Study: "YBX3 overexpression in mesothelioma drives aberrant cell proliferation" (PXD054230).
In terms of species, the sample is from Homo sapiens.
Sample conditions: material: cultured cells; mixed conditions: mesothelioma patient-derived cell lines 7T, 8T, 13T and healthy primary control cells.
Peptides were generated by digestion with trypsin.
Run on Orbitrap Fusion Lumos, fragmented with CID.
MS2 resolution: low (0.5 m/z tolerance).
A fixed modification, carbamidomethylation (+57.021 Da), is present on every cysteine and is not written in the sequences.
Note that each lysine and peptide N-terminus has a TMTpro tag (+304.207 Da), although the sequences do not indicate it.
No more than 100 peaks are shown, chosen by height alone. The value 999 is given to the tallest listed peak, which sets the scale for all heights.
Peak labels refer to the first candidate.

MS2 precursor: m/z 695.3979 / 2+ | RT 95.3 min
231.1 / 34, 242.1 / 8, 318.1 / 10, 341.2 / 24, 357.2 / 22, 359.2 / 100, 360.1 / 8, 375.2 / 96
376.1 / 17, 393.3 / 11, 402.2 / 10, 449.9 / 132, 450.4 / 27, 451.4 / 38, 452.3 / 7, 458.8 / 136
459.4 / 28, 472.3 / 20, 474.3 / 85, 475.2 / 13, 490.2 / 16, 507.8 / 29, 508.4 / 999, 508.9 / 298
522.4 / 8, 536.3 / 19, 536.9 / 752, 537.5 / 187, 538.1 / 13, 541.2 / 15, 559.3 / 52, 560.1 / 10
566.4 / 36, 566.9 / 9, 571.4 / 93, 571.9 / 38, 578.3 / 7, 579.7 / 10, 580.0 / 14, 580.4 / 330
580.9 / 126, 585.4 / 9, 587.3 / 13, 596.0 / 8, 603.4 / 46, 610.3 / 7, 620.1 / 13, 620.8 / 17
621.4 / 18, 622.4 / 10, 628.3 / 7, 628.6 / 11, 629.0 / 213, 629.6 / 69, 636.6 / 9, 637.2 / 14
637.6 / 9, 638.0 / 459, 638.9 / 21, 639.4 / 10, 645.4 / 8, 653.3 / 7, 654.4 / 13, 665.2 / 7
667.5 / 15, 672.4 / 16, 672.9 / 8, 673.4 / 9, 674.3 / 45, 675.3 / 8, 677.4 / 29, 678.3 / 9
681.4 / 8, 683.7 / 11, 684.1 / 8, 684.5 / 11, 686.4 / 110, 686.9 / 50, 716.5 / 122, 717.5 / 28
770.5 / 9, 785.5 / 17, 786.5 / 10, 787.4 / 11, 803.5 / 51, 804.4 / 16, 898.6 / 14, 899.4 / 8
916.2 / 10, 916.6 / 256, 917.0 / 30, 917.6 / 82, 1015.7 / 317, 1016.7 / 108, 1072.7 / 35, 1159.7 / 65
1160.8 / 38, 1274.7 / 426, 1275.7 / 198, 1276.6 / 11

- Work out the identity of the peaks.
  231.1 -> y2 +DP, 375.2 -> y4 +GS, 474.3 -> y5 +V, 674.3 -> y7 +SL, 603.4 -> b3 +NAL, 716.5 -> b4 +L, 803.5 -> b5 +S, 916.6 -> b6 +L, 1015.7 -> b7 +V, 1072.7 -> b8 +G, 1159.7 -> b9 +S, 1274.7 -> b10 +D, 357.2 -> y4-18, 686.4 -> p-18^2, 376.1 -> y4+i, 475.2 -> y5+i, 675.3 -> y7+i, 717.5 -> b4+i, 804.4 -> b5+i, 1016.7 -> b7+i, 1160.8 -> b9+i, 1275.7 -> b10+i

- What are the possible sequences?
  NALLSLVGSDP, 0.99